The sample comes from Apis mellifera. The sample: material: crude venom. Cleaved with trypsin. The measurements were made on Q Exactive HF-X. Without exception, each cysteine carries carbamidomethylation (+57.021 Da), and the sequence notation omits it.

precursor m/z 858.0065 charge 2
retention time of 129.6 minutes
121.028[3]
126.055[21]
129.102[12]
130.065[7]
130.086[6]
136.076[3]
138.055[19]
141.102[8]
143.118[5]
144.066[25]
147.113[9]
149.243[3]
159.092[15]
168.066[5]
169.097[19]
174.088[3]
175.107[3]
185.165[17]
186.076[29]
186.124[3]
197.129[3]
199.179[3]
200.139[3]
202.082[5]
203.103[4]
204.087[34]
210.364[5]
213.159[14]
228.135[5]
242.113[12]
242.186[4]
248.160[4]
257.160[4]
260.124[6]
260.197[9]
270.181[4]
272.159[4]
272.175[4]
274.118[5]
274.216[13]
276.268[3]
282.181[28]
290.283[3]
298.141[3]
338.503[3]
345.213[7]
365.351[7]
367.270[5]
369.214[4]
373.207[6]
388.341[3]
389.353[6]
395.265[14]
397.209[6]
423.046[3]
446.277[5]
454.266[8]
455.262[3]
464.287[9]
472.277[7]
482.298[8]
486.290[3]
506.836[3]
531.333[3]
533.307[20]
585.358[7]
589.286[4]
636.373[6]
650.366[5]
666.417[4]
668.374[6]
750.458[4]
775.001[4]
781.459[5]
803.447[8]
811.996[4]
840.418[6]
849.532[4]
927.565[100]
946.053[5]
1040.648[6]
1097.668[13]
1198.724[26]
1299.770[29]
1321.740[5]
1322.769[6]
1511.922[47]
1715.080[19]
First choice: VLTTGLPALISWIK with O-linked sugar of composition HexNAc1 (+203.079 Da) (unlocalised), strong
Precursor neutral mass: 1713.998 Da
Interpreted peaks: 129.102 -> y1-H2O, 130.086 -> y1-NH3, 138.055 -> ox HexNAc fragment, 141.102 -> PA-CO internal, 144.066 -> ox HexNAc fragment, 147.113 -> y1, 159.092 -> immonium W, 168.066 -> ox HexNAc-2H2O, 169.097 -> PA internal, 175.107 -> TT-CO internal, 185.165 -> a2, 186.076 -> ox HexNAc-H2O, 203.103 -> TT internal, 204.087 -> ox HexNAc, 213.159 -> b2, 242.113 -> TTG-H2O internal, 242.186 -> y2-H2O, 260.124 -> TTG internal, 260.197 -> y2, 272.159 -> TGL internal, 274.118 -> SW internal, 282.181 -> LPA internal, 369.214 -> TGLP internal, 373.207 -> LTTG internal, 395.265 -> LPAL internal, 446.277 -> y3, 454.266 -> b5-H2O, 464.287 -> y8++, 472.277 -> b5, 482.298 -> PALIS internal, 533.307 -> y4, 585.358 -> b6, 668.374 -> PALISW internal, 927.565 -> y8, 1040.648 -> y9, 1097.668 -> y10, 1198.724 -> y11, 1299.770 -> y12, 1511.922 -> Y0